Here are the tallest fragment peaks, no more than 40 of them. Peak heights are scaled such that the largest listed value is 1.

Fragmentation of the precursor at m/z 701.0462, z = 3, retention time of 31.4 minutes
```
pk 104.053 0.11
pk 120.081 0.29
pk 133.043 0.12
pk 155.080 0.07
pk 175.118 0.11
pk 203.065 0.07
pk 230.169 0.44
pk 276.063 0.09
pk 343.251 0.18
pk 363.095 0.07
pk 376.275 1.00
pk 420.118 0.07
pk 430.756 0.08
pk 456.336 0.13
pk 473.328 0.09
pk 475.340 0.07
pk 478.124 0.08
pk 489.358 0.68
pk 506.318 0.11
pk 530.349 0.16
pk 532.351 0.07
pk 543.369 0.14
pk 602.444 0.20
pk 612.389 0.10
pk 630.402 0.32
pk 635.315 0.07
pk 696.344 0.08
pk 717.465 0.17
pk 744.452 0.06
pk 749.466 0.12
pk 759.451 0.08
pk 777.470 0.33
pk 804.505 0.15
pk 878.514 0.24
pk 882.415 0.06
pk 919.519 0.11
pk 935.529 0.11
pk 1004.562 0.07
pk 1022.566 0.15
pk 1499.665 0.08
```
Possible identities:
1) (tmt)-LLSSFTGSC(cam)DSDLLK(tmt) (almost certain)
Formula: C86[13C]8H155N19[15N]2O30S
Calculated monoisotopic mass: 2100.1179 Da
Mass error: -0.5 ppm
Intensity explained: 81%
Backbone bonds with an ion: 14 of 14
Observed mass: 2100.117 Da
Ion assignments: 120.081 (F immonium) | 133.043 (C(cam) immonium) | 203.065 (internal DS) | 230.169 (whole tag) | 276.063 (internal C(cam)D) | 343.251 (b1) | 363.095 (internal SC(cam)D) | 376.275 (y1) | 420.118 (internal GSC(cam)D) | 456.336 (b2) | 478.124 (internal C(cam)DSD) | 489.358 (y2) | 543.369 (b3) | 602.444 (y3) | 612.389 (b4-H2O) | 630.402 (b4) | 717.465 (y4) | 759.451 (b5-H2O) | 777.470 (b5) | 804.505 (y5) | 878.514 (b6) | 919.519 (y6) | 935.529 (b7) | 1004.562 (b8-H2O) | 1022.566 (b8) | 1499.665 (b12)

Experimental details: Sample: Gallus gallus. The study examines how reticuloendotheliosis virus infection changes the proteome of the chicken bursa of Fabricius over time. Uninfected control chickens were compared with chickens 7, 14, 21 and 28 days after intraperitoneal infection, three chickens per group, using TMT labelling with all groups pooled in each multiplexed set. Conditions of this sample: strain: specific-pathogen-free chicken; material: bursa of Fabricius; fraction: 5. Digestion of the proteins employed trypsin. Setup: Q Exactive Plus, HCD.